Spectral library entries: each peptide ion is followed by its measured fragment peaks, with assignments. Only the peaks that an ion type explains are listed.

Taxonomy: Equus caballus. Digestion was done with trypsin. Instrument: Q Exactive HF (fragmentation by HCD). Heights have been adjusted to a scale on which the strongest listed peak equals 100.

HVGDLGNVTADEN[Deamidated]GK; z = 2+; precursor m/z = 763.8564
1) 186.123, 6 (y(2)-H2O)
2) 187.108, 3 (y(2)-NH3)
3) 204.134, 65 (y(2))
4) 209.140, 100 (a(2))
5) 237.135, 92 (b(2))
6) 272.124, 3 (int(VGD))
7) 276.146, 6 (b(3)-H2O)
8) 294.155, 4 (b(3))
9) 301.151, 4 (y(3)-H2O)
10) 319.161, 35 (y(3))
11) 409.183, 22 (b(4))
12) 430.193, 14 (y(4)-H2O)
13) 448.204, 26 (y(4))
14) 494.274, 7 (a(5))
15) 522.267, 14 (b(5))
16) 545.221, 4 (y(5)-H2O)
17) 563.231, 18 (y(5))
18) 579.288, 5 (b(6))
19) 634.268, 16 (y(6))
20) 693.331, 14 (b(7))
21) 717.306, 4 (y(7)-H2O)
22) 735.316, 25 (y(7))
23) 754.852, 17 (parent-H2O++)
24) 792.401, 19 (b(8))
25) 834.384, 7 (y(8))
26) 875.434, 5 (b(9)-H2O)
27) 893.449, 8 (b(9))
28) 946.478, 3 (b(10)-H2O)
29) 948.427, 6 (y(9))
30) 964.485, 8 (b(10))
31) 987.440, 3 (y(10)-H2O)
32) 1005.448, 21 (y(10))
33) 1079.510, 25 (b(11))
34) 1100.522, 3 (y(11)-H2O)
35) 1118.530, 17 (y(11))
36) 1208.552, 16 (b(12))
37) 1233.558, 5 (y(12))
38) 1272.570, 11 (y(13)-H2O)
39) 1290.580, 79 (y(13))
40) 1323.582, 27 (b(13))
41) 1371.650, 3 (y(14)-H2O)
42) 1380.610, 4 (b(14))
43) 1389.652, 19 (y(14))
P(correct): 0.99

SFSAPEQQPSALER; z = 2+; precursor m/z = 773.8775
1) 159.077, 2 (int(SA))
2) 175.119, 6 (y(1))
3) 199.108, 4 (int(PE-CO))
4) 207.113, 31 (a(2))
5) 217.098, 1 (b(2)-H2O)
6) 227.103, 9 (int(PE))
7) 235.108, 21 (b(2))
8) 257.124, 3 (int(QQ))
9) 304.128, 35 (b(3)-H2O)
10) 304.161, 2 (y(2))
11) 322.140, 16 (b(3))
12) 355.161, 12 (int(PEQ))
13) 365.183, 1 (a(4))
14) 375.166, 14 (b(4)-H2O)
15) 393.178, 2 (b(4))
16) 417.246, 3 (y(3))
17) 426.198, 1 (int(APEQ))
18) 455.740, 2 (y(8)-H2O++)
19) 464.746, 2 (y(8)++)
20) 483.220, 11 (int(PEQQ))
21) 488.283, 2 (y(4))
22) 568.787, 3 (y(10)-H2O++)
23) 569.281, 8 (y(10)-NH3++)
24) 575.315, 3 (y(5))
25) 577.793, 46 (y(10)++)
26) 613.312, 8 (y(11)++)
27) 655.344, 1 (y(6)-NH3)
28) 672.367, 57 (y(6))
29) 782.416, 1 (y(7)-H2O)
30) 783.401, 3 (y(7)-NH3)
31) 800.426, 18 (y(7))
32) 857.373, 1 (b(8)-H2O)
33) 875.389, 1 (b(8))
34) 911.459, 4 (y(8)-NH3)
35) 928.484, 16 (y(8))
36) 1039.518, 1 (y(9)-H2O)
37) 1040.508, 1 (y(9)-NH3)
38) 1057.527, 10 (y(9))
39) 1136.570, 1 (y(10)-H2O)
40) 1137.555, 4 (y(10)-NH3)
41) 1154.579, 100 (y(10))
42) 1225.617, 6 (y(11))
43) 1312.649, 12 (y(12))
P(correct): 0.99

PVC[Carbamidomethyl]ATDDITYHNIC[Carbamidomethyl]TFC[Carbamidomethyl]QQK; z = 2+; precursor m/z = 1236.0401
1) 197.128, 26 (b(2))
2) 232.075, 16 (int(C[Carbamidomethyl]A))
3) 257.162, 12 (y(2)-H2O)
4) 258.145, 19 (y(2)-NH3)
5) 275.171, 19 (y(2))
6) 289.098, 14 (int(C[Carbamidomethyl]Q))
7) 333.123, 11 (int(C[Carbamidomethyl]AT))
8) 357.160, 78 (b(3))
9) 385.220, 17 (y(3)-H2O)
10) 386.203, 26 (y(3)-NH3)
11) 403.231, 18 (y(3))
12) 428.196, 38 (b(4))
13) 448.149, 12 (int(C[Carbamidomethyl]ATD))
14) 511.234, 10 (b(5)-H2O)
15) 529.245, 21 (b(5))
16) 563.263, 58 (y(4))
17) 644.270, 38 (b(6))
18) 710.330, 36 (y(5))
19) 741.289, 14 (b(7)-H2O)
20) 759.299, 79 (b(7))
21) 811.379, 33 (y(6))
22) 844.387, 12 (a(8))
23) 872.380, 26 (b(8))
24) 914.411, 10 (y(14)++)
25) 955.415, 21 (b(9)-H2O)
26) 971.408, 83 (y(7))
27) 973.431, 20 (b(9))
28) 1084.493, 33 (y(8))
29) 1118.481, 16 (b(10)-H2O)
30) 1129.474, 19 (y(18)-NH3++)
31) 1136.502, 12 (b(10))
32) 1137.984, 54 (y(18)++)
33) 1181.519, 12 (y(9)-NH3)
34) 1187.515, 13 (y(19)++)
35) 1198.535, 70 (y(9))
36) 1227.031, 26 (parent-H2O++)
37) 1227.532, 58 (parent-NH3++)
38) 1273.547, 33 (b(11))
39) 1335.594, 100 (y(10))
40) 1387.594, 36 (b(12))
41) 1498.656, 53 (y(11))
42) 1500.674, 38 (b(13))
43) 1582.687, 10 (y(12)-NH3)
44) 1599.703, 81 (y(12))
45) 1660.708, 16 (b(14))
46) 1712.792, 32 (y(13))
47) 1827.826, 27 (y(14))
48) 1908.832, 14 (b(16))
49) 1942.857, 19 (y(15))
P(correct): 0.99